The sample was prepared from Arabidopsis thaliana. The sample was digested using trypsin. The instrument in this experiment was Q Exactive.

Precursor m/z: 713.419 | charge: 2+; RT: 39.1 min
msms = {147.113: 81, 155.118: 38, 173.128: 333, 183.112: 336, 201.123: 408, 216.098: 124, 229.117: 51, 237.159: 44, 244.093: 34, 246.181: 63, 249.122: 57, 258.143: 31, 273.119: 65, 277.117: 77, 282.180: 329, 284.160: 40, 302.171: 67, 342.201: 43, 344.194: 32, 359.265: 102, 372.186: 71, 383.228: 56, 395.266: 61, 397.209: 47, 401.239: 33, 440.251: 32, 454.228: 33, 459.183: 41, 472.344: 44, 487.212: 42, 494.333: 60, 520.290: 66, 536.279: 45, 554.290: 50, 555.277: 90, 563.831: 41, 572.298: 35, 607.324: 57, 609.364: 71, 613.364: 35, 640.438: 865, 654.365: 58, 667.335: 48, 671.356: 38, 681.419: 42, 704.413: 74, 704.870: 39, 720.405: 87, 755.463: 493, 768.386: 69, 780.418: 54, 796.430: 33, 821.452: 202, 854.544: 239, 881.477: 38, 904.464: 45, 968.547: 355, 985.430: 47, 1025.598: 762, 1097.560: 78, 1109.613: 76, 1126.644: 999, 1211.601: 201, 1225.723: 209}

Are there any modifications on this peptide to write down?
Modifications to report: none.

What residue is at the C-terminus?
K, that is, lysine.

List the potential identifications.
VTVTGNVDPALLVK [99%]

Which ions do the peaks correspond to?
y1 147.11, y2 246.18, y3 359.27, y4 472.34, y6 640.44, y7 755.46, y10 1025.60, y11 1126.64, y11++ 563.83, y12 1225.72, y12++ 613.36, b2 201.12, b4 401.24, b6 572.30, y11-NH3 1109.61, b2-H2O 183.11, b3-H2O 282.18, b4-H2O 383.23, b5-H2O 440.25, b6-H2O 554.29, b6-NH3 555.28, b8-H2O 768.39, a2 173.13, prec-H2O++ 704.41, int VTG 258.14, int TGN 273.12, int TVT-H2O 284.16, int TVT 302.17, int VTGN 372.19, int PALL 395.27, int DPAL 397.21, int PALLV 494.33

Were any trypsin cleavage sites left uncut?
None were missed.

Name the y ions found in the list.
y1, y2, y3, y4, y6, y7, y10, y11 and y12.